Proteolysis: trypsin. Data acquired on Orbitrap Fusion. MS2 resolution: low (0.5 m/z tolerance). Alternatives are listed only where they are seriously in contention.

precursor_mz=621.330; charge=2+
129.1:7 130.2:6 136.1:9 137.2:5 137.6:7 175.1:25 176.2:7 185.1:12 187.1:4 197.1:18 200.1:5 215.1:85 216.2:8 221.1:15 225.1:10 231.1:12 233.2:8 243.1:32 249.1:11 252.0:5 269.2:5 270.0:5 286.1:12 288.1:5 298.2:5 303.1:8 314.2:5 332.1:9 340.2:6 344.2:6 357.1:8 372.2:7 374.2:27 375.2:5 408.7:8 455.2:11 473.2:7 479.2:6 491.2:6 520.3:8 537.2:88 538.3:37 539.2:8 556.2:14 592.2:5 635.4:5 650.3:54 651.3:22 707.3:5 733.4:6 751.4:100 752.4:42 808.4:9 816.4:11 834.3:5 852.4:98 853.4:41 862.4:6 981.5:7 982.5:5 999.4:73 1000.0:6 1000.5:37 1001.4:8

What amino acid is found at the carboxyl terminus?
Arginine, written R.

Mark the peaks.
175.1 y1
303.1 y2
374.2 y3
537.2 y4
650.3 y5
751.4 y6
852.4 y7
999.4 y8
243.1 b2
491.2 b4
592.2 b5
286.1 y2-NH3
357.1 y3-NH3
520.3 y4-NH3
733.4 y6-H2O
834.3 y7-H2O
981.5 y8-H2O
225.1 b2-H2O
372.2 b3-H2O
473.2 b4-H2O
215.1 a2
136.1 Imm-Y
375.2 y3+i
538.3 y4+i
651.3 y5+i
752.4 y6+i
853.4 y7+i

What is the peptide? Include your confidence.
ELFTTLYAQR
Match probability: 0.99

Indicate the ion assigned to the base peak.
m/z 751.4 is labelled y6, which refers to the last 6 residues (TLYAQR), charge 1+.

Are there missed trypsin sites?
The peptide contains none.